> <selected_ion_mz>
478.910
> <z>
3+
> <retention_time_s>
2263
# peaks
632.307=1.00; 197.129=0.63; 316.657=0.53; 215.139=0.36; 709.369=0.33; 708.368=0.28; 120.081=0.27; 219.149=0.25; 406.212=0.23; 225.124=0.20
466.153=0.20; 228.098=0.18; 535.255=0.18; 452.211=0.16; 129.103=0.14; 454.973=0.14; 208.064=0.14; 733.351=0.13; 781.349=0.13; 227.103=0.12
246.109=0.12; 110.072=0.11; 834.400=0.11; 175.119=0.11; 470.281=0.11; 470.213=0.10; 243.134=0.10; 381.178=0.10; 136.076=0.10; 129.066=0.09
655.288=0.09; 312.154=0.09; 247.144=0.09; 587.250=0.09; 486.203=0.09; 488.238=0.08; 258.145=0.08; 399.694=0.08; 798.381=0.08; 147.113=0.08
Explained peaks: y1-H2O 129.103, y1 147.113, a2 215.139, b2-H2O 225.124, int PE 227.103, int SSA-H2O 228.098, b2 243.134, int SSA 246.109, y2-NH3 258.145, b3-H2O 312.154, y5^2+ 316.657, y3 406.212, int PEMQ 486.203, b5 488.238, y4 535.255, y5 632.307, y6 733.351, y7 834.400
Call: ELSSALTTPEMQK
Assignment confidence: 0.99
PTMs: none; Elemental formula: C60H103N15O23S; Calculated monoisotopic mass: 1433.7072 Da; Backbone bonds with an ion: 8 of 12; Species: Homo sapiens; Order taken from the database: E1-L2, S3-A5, M11-Q12

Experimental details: Organism(s): Homo sapiens. Proteolysis was carried out with trypsin. Fragmentation mode: HCD.